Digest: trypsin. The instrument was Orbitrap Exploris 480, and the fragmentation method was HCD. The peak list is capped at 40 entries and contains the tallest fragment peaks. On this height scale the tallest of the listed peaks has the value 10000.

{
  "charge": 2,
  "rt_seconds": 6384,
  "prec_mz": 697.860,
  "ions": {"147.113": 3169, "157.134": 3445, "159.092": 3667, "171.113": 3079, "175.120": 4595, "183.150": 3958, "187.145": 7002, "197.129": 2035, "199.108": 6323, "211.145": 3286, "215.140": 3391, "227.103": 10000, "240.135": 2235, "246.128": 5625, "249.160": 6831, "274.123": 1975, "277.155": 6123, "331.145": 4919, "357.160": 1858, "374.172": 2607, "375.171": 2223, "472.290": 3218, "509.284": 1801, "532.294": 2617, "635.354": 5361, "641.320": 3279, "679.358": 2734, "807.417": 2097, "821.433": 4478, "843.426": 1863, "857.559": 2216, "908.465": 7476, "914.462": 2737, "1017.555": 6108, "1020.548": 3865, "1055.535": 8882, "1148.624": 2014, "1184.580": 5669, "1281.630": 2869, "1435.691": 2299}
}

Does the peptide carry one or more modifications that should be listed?
No, none to report.

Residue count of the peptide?
11 amino acid residues.

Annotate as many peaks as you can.
159.09 (W immonium), 175.12 (y_1), 183.15 (a_2), 211.15 (b_2), 374.17 (internal PEF), 472.29 (y_4), 635.35 (y_5), 641.32 (y_10++), 821.43 (y_6), 908.47 (y_7), 1055.54 (y_8), 1184.58 (y_9), 1281.63 (y_10)

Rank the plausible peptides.
IPEFSWYSPLR [99%]
Likely also present: GLC[+57.0215]ITLSTDDPLQFHFTK (3+), giving 147.11 (y_1), 171.11 (b_2), 331.15 (b_3), 532.29 (y_4), 679.36 (y_5), 807.42 (y_6), 1017.56 (y_8), 1435.69 (y_12)